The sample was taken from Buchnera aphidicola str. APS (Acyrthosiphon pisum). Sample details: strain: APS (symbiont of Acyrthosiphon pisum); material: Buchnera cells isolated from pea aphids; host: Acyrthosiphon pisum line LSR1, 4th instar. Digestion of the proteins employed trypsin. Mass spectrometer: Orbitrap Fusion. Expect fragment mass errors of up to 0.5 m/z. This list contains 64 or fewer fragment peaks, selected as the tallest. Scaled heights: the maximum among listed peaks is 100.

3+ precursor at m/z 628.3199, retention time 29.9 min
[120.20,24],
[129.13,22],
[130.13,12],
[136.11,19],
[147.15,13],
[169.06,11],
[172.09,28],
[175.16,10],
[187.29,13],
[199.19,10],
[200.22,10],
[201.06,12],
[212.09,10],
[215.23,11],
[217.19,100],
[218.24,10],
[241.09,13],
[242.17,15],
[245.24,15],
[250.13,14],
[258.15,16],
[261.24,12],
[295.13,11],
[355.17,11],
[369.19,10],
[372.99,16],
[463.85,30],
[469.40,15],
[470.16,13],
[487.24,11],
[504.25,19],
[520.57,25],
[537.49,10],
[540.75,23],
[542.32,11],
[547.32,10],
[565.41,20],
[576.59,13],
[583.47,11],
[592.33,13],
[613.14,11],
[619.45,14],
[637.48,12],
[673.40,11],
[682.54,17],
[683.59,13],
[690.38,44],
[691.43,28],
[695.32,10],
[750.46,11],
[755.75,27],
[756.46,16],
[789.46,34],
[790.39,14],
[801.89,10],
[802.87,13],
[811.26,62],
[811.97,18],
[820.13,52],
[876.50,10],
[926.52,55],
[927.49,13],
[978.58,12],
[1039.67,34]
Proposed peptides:
- MIQEQTILHVADNSGAR - 0.99
Modifications: none
Monoisotopic mass: 1881.9367 Da
Matched intensity: 40%
Bonds covered: 9 of 16
Peak assignments: y1 +R 175.16; y5 504.25; y6 +D 619.45; y7 +A 690.38; y8 +V 789.46; y9 +H 926.52; y9^2 463.85; y10 +L 1039.67; y10^2 520.57; y15^2 820.13; y16^2 +I 876.50; b2 +MI 245.24; y5-NH3 487.24; y7-NH3 673.40; a2 217.19; y8 13C 790.39; y9 13C 927.49